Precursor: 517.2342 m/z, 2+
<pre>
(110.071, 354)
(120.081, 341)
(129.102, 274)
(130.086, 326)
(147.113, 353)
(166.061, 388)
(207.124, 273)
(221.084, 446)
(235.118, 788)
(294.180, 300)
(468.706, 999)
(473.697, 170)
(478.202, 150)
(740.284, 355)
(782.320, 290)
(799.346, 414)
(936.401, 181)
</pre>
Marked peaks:
- y_1, 147.113
- y_2, 294.180
- y_6, 799.346
- y_7, 936.401
- y_7++, 468.706
- b_2, 235.118
- b_4, 478.202
- b_6, 740.284
- y_1-H2O, 129.102
- y_1-NH3, 130.086
- y_6-NH3, 782.320
- a_2, 207.124
- imm(H), 110.071
- imm(F), 120.081
Hits:
  PHQDMMFK - firm
Mods: none | Calculated mass: 1032.4521 Da | Matched intensity: 84% | Bonds covered: 5 of 7 | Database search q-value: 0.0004 | Protein's organism: Escherichia coli | Precursor neutral mass: 1032.454 Da | Termini: one end was not made by the enzyme | Stretches of unproven order: Q3-D4

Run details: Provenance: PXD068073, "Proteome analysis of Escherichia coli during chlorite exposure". This sample is of Escherichia coli origin. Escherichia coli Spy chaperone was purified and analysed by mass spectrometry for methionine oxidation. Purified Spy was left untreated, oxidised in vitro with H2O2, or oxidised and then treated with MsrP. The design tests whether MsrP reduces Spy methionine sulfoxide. Protease: trypsin. The instrument used was Orbitrap Astral.